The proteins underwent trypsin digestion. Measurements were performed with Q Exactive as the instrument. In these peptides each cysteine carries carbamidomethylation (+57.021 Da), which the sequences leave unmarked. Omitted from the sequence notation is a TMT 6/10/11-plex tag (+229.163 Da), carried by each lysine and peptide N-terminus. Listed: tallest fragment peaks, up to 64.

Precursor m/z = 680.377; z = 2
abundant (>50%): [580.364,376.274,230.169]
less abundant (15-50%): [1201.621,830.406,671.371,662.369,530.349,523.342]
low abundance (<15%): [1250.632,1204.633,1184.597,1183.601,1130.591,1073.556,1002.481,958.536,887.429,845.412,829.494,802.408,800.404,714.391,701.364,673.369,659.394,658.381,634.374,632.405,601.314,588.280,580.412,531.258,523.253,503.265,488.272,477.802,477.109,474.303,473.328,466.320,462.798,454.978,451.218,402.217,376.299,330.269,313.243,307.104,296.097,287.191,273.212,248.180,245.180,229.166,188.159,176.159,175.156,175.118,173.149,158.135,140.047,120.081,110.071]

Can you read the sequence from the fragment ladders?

The precursor sits at m/z 680.377 with charge 2+, so the neutral mass is 1358.739 Da.

y ladder, read from the C-terminal end, beginning with water plus a proton (19.018):
y1 376.274: +357.256 = K(+229.16)
y2 473.328: +97.054 = P
y3 530.349: +57.021 = G
y4 659.394: +129.045 = E
y6 829.494: +170.100 = a gap that could be A + V, or G + L/I
y7 958.536: +129.042 = tentatively E
y8 1073.556: +115.020 = D
From the end of the y ladder to the whole peptide (MH+): 286.19 = G with the terminal +229.16

From the N-terminus, the b series, with one proton (1.007) as its origin:
b1 287.191: +286.184 = G with the terminal +229.16
b2 402.217: +115.026 = D
b3 531.258: +129.041 = tentatively E
b4 588.280: +57.022 = G
b5 701.364: +113.084 = L/I
b6 830.406: +129.042 = E
b7 887.429: +57.023 = G
The gap from the last b ion to the whole peptide (MH+, less water) is 454.31, which corresponds to a gap that could be K(+229.16) + P

Reading, N- to C-terminus: GD[129.041 Da]GLEGPK (unresolved stretches are given as masses). I and L are not distinguished.

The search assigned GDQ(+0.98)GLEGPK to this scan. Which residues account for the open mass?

129.041 = Q(+0.98) (calculated 129.043)
Whole peptide: calculated 1358.745 Da, measured 1358.739.

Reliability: high
Annotated peaks: y1 at 376.27, y2 at 473.33, y3 at 530.35, y4 at 659.39, y6 at 829.49, y7 at 958.54, y8 at 1073.56, b1 at 287.19, b2 at 402.22, b3 at 531.26, b4 at 588.28, b5 at 701.36, b6 at 830.41, b7 at 887.43, a3 at 503.27, a5 at 673.37, a6 at 802.41, precursor-H2O 2+ at 671.37, cleaved tag at 230.17